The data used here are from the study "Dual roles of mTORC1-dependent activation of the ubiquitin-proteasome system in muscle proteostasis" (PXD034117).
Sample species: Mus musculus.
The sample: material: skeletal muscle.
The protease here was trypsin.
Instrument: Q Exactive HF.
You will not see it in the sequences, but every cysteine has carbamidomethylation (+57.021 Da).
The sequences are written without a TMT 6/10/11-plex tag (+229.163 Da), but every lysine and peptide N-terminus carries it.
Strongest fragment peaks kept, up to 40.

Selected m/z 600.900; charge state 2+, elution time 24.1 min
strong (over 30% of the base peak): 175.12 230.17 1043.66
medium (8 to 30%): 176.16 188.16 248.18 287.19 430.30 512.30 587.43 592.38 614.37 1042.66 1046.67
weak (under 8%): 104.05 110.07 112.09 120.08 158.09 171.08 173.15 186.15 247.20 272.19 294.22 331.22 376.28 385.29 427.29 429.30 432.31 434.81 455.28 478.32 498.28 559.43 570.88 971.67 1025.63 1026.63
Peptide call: KPIASAR - 99%
Modified residues: only the fixed ones
Chemical formula: C48[13C]8H99N13[15N]2O13
Theoretical neutral mass: 1199.7756 Da
Share of listed intensity explained: 46%
Bond coverage: 4 of 6
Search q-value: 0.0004
Protein: Heterochromatin protein 1-binding protein 3 (Hp1bp3, Q3TEA8)
Precursor neutral mass: 1199.785 Da
Order taken from the database: P2-A4
Peak annotations: y1 at 175.12, y6 at 614.37, b1 at 587.43, b4²⁺ at 434.81, b5²⁺ at 478.32, y1-NH3 at 158.09, a1 at 559.43, parent-NH3²⁺ at 592.38, R-NH3 immonium at 112.09, cleaved tag at 230.17